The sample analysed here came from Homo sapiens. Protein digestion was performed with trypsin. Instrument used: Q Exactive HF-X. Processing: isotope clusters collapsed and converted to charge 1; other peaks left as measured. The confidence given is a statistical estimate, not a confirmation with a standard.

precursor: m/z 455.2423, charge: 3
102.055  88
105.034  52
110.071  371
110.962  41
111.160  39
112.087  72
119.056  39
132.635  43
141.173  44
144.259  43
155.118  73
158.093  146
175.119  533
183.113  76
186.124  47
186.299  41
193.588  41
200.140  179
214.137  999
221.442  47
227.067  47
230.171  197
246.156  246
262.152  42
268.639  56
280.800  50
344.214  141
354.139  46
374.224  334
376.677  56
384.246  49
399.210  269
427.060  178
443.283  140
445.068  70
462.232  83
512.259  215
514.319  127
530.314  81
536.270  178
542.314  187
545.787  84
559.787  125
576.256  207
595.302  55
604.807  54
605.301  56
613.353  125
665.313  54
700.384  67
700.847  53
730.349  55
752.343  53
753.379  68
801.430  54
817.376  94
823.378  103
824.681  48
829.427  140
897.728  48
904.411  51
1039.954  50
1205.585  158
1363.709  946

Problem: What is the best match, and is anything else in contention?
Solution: [+229.1629]-NVSSERSEAR, 99%

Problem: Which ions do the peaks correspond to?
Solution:
102.06: E immonium
112.09: R-NH3 immonium
158.09: y1-NH3
175.12: y1
230.17: whole tag
246.16: y2
344.21: b1
443.28: b2
462.23: y4
530.31: b3
559.79: b8++
595.30: b9++
730.35: y6-NH3
817.38: y7-NH3
904.41: y8-NH3
1363.71: p

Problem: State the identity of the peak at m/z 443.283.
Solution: The m/z 443.283 peak is b2, meaning the first 2 residues (NV), charge 1+.

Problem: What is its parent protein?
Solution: Catenin delta-1 (CTNND1, O60716), residues 536 to 545.

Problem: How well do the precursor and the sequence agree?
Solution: m/z (calc) = 455.2424; error = -0.3 ppm.

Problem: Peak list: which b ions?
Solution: b1, b2, b3, b8 and b9.